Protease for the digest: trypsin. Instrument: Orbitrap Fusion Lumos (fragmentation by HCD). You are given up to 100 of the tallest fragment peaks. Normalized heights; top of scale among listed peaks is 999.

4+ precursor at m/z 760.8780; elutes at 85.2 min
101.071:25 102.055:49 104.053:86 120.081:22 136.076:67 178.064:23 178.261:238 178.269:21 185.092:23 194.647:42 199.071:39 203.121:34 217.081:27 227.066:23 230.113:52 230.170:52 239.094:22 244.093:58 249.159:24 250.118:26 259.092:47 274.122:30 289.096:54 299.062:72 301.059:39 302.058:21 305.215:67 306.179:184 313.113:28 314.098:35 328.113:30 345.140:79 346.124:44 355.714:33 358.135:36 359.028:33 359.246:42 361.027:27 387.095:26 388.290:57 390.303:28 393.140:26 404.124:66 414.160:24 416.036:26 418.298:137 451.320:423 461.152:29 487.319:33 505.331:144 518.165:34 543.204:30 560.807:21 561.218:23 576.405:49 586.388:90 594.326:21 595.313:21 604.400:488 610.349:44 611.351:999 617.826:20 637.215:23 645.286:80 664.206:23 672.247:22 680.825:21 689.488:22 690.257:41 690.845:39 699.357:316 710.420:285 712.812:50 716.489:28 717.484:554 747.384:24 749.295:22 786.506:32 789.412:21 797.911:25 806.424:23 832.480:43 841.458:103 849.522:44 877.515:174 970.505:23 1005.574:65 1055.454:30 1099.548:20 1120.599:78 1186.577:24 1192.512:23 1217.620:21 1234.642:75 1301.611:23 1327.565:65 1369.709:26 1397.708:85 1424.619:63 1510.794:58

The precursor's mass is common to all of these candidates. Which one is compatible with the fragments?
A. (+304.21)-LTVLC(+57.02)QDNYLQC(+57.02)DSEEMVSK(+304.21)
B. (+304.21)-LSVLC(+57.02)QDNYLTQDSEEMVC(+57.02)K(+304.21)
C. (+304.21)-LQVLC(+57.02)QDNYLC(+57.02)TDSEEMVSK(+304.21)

Answer: B

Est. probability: 99%
Explained peaks: immonium Q (101.071), immonium E (102.055), immonium M (104.053), immonium Y (136.076), internal SE-H2O (199.071), internal SE (217.081), internal TQ (230.113), internal QD (244.093), internal EE (259.092), internal LC(+57.02) (274.122), internal C(+57.02)Q (289.096), intact tag (305.215), y2²⁺ (306.179), internal SEE-H2O (328.113), internal TQD (345.140), internal SEE (346.124), y3²⁺ (355.714), internal QDN (358.135), a1 (390.303), internal DNY (393.140), internal C(+57.02)QD (404.124), b1 (418.298), y1 (451.320), internal DSEE (461.152), b2-H2O (487.319), b2 (505.331), internal C(+57.02)QDN (518.165), a3 (576.405), b3-H2O (586.388), y2-NH3 (594.326), b3 (604.400), y2 (611.351), a4 (689.488), y3 (710.420), b4 (717.484), y4 (841.458), a5 (849.522), b5 (877.515), y5 (970.505), b6 (1005.574), y6 (1099.548), b7 (1120.599), y7 (1186.577), b8-NH3 (1217.620), b8 (1234.642), y8 (1301.611), a9 (1369.709), b9 (1397.708), b10 (1510.794)